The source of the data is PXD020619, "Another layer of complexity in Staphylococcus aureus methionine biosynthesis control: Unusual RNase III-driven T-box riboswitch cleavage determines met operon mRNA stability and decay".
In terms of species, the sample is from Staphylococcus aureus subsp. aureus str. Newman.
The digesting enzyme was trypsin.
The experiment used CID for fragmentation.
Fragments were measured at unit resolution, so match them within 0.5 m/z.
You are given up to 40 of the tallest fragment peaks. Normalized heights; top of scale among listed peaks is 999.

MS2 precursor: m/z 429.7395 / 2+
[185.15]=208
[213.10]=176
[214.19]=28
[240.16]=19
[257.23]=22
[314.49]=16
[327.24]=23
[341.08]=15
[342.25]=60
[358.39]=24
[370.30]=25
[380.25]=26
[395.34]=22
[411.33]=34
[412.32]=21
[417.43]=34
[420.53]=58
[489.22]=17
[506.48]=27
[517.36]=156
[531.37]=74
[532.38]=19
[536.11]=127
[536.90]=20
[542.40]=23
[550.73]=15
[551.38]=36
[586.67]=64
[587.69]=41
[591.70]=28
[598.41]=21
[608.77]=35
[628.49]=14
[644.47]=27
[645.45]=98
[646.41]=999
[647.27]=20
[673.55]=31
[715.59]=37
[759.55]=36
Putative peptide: VIEFNAR(+10)
Reliability: high
Modifications: a heavy SILAC label on R7; Theoretical neutral mass: 857.4635 Da; Mass error: +1.1 ppm; Matched intensity: 61%; Backbone bonds with an ion: 5 of 6; Species: Staphylococcus aureus; Observed mass: 857.464 Da; Order not shown by the fragments: N5-A6
Ions assigned: {"185.15": "y1", "213.10": "b2", "342.25": "b3", "370.30": "y3", "380.25": "y6^2+", "517.36": "y4", "646.41": "y5", "647.27": "y5 isotope", "759.55": "y6"}